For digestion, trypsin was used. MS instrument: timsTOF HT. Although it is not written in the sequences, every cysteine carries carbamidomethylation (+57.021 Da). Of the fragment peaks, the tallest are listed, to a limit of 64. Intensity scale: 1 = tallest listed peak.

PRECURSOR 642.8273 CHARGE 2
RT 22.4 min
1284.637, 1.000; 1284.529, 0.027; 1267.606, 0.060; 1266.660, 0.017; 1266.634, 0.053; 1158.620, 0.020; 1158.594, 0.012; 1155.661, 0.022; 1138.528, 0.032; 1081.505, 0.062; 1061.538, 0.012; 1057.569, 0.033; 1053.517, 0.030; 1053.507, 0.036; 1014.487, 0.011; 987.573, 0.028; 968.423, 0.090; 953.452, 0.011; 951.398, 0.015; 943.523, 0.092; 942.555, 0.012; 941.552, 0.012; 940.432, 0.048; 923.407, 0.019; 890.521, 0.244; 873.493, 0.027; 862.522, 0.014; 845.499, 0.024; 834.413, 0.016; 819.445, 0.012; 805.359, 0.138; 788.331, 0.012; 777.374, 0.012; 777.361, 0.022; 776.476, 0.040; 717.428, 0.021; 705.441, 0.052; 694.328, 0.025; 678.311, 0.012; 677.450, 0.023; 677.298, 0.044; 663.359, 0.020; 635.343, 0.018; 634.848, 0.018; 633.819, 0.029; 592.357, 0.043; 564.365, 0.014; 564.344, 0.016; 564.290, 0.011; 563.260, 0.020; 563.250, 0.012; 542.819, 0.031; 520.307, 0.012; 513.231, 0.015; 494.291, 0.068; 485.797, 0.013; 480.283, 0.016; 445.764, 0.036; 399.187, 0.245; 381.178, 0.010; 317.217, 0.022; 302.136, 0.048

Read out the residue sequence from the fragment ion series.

At charge 2+, a precursor m/z of 642.8273 gives a neutral mass of 1283.640 Da.

Take water plus a proton (19.018) as the start and read the y series from the C-terminus:
y 317.217: +298.199 = an unread stretch
y 480.283: +163.066 = Y
y 1014.487: +534.204 = an unread stretch
Last y ion to MH+: 270.16 = perhaps N + R (order unknown)

The b ions, taken from the N-terminus, build up from a proton (1.007):
b 563.260: +562.253 = an unread stretch
b 677.298: +114.038 = N
b 805.359: +128.061 = Q
b 968.423: +163.064 = Y
b 1081.505: +113.082 = L/I
b 1138.528: +57.023 = G
Gap between the last b ion and the whole peptide (MH+, less water): 128.11 = K

Across the two ladders, b 563.260 to the complement of y 1014.487: 292.09 = perhaps E + Y (order unknown)

Together the steps give [gap 270.16][gap 292.09]NQYLGK, with each open stretch written as its mass. L stands for leucine or isoleucine, which have the same mass.

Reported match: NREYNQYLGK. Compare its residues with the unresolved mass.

Gap 270.16 -> NR (270.144)
Gap 292.09 -> EY (292.106)
The whole peptide comes to 1283.626 Da, against 1283.640 measured.

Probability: 0.99
Fragment annotation: 317.217 (y3), 480.283 (y4), 563.260 (b4), 633.819 (p-H2O²⁺), 677.298 (b5), 777.361 (a6), 788.331 (b6-NH3), 805.359 (b6), 940.432 (a7), 951.398 (b7-NH3), 968.423 (b7), 1014.487 (y8), 1053.507 (a8), 1081.505 (b8), 1138.528 (b9), 1284.637 (p)